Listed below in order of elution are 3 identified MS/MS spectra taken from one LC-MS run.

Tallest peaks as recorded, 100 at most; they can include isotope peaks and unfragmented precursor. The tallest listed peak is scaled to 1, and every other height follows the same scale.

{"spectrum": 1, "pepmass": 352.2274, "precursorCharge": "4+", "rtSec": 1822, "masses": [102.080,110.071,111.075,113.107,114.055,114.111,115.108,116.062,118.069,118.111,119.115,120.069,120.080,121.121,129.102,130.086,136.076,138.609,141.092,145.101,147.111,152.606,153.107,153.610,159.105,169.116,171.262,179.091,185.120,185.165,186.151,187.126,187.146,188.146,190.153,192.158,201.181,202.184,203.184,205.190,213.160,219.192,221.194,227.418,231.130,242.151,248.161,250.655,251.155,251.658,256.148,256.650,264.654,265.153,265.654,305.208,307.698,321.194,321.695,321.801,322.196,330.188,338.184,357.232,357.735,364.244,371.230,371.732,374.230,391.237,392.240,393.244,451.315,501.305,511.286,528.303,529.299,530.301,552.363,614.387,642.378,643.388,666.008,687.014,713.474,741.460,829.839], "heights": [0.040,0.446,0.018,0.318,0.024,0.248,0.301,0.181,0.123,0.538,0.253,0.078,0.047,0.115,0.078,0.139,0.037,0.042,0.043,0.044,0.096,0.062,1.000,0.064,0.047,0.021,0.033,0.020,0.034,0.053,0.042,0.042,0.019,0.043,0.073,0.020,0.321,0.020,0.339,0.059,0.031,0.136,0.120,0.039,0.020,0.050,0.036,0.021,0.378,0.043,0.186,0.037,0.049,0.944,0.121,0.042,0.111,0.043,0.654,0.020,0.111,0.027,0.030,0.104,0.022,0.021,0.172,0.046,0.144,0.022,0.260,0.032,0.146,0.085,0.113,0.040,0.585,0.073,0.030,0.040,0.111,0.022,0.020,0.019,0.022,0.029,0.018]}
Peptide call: (+304.21)-SHLVLTK(+304.21)
Chance of being right: 0.98
Formula: C50[13C]14H112N16[15N]2O16
Precursor mass error: -7.7 ppm
Species: Capra hircus
Observed mass: 1404.880 Da
Fragment matches: 110.071 = imm H | 111.075 = imm H iso1 | 113.107 = reporter ion | 114.111 = reporter ion | 115.108 = reporter ion | 118.111 = reporter ion | 119.115 = reporter ion | 121.121 = reporter ion | 185.165 = internal LV-CO | 213.160 = internal LV | 256.148 = b2-H2O++ | 256.650 = b2-H2O++ iso1 | 265.153 = b2++ | 265.654 = b2++ iso1 | 305.208 = cleaved tag | 321.695 = b3++ | 322.196 = b3++ iso1 | 364.244 = a1 | 371.230 = b4++ | 371.732 = b4++ iso1 | 392.240 = b1 | 393.244 = b1 iso1 | 451.315 = y1 | 501.305 = a2 | 511.286 = b2-H2O | 529.299 = b2 | 530.301 = b2 iso1 | 552.363 = y2 | 614.387 = a3 | 642.378 = b3

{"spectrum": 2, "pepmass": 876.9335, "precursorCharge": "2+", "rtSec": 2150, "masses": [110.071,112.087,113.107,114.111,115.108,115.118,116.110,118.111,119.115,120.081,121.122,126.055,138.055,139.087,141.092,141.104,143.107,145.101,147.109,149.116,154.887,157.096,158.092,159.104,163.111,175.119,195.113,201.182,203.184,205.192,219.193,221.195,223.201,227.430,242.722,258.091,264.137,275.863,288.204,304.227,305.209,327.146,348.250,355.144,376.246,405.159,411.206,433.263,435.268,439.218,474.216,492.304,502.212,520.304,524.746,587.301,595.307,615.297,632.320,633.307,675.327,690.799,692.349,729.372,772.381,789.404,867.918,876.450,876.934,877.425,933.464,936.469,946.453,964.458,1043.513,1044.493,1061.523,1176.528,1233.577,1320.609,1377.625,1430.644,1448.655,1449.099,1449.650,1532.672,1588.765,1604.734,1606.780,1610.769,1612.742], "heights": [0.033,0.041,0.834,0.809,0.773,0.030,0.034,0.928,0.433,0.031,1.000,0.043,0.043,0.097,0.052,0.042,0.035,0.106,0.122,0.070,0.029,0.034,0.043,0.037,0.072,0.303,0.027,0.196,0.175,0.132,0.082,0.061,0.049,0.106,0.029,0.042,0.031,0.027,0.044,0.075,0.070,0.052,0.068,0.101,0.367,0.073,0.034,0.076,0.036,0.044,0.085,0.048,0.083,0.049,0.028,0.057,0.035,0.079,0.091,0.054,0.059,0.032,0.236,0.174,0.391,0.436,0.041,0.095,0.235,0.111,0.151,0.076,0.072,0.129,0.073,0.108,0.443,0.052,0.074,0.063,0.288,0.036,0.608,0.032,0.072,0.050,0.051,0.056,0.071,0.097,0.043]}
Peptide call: (+304.21)-AGSGDQGSPPC(+57.02)FLR
Chance of being right: 0.99
Formula: C67[13C]7H117N22[15N]O24S
Precursor mass error: -2.5 ppm
Observed mass: 1751.852 Da
Fragment matches: 112.087 = imm R-NH3 | 113.107 = reporter ion | 114.111 = reporter ion | 115.108 = reporter ion | 115.118 = reporter ion | 116.110 = reporter ion | 118.111 = reporter ion | 119.115 = reporter ion | 121.122 = reporter ion | 158.092 = y1-NH3 | 175.119 = y1 | 195.113 = internal PP | 258.091 = internal PC(+57.02) | 288.204 = y2 | 348.250 = a1 | 355.144 = internal PPC(+57.02) | 376.246 = b1 | 405.159 = internal PC(+57.02)F | 433.263 = b2 | 435.268 = y3 | 492.304 = a3 | 502.212 = internal PPC(+57.02)F | 520.304 = b3 | 595.307 = y4 | 615.297 = internal PPC(+57.02)FL | 675.327 = y5-NH3 | 692.349 = b5 | 772.381 = y6-NH3 | 789.404 = y6 | 867.918 = precursor-H2O++ | 876.934 = precursor++ | 933.464 = y8 | 936.469 = a8 | 946.453 = b8-H2O | 964.458 = b8 | 1043.513 = b9-H2O | 1044.493 = b9-NH3 | 1061.523 = b9 | 1176.528 = y10 | 1233.577 = y11 | 1320.609 = y12 | 1377.625 = y13 | 1448.655 = b12-NH3 | 1449.650 = b12-NH3 iso1

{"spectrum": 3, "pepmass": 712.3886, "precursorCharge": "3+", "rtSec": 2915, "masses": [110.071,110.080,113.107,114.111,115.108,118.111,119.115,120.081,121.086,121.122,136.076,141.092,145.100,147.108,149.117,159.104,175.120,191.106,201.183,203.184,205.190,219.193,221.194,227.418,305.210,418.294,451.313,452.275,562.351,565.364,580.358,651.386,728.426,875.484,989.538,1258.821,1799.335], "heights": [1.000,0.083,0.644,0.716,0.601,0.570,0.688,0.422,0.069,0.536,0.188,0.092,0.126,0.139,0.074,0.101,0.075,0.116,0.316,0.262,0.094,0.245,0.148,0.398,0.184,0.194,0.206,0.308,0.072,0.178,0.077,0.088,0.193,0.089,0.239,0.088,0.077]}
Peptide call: (+304.21)-FIYFNHMNLAEK(+304.21)
Chance of being right: 0.99
Formula: C86[13C]14H151N23[15N]2O24S
Precursor mass error: -2.6 ppm
Species: Capra hircus
Observed mass: 2134.144 Da
Fragment matches: 110.071 = imm H | 113.107 = reporter ion | 114.111 = reporter ion | 115.108 = reporter ion | 118.111 = reporter ion | 119.115 = reporter ion | 121.122 = reporter ion | 136.076 = imm Y | 305.210 = cleaved tag | 451.313 = y1 | 452.275 = b1 | 562.351 = y2-H2O | 565.364 = b2 | 580.358 = y2 | 651.386 = y3 | 728.426 = b3 | 875.484 = b4 | 989.538 = b5

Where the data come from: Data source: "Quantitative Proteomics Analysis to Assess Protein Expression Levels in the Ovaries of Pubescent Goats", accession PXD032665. Species: Capra hircus. Conditions of this sample: strain: Anhui white goat; material: ovary; itraq mix: prepubertal and pubertal ovaries. enzyme=trypsin. The peptides were measured on Q Exactive HF.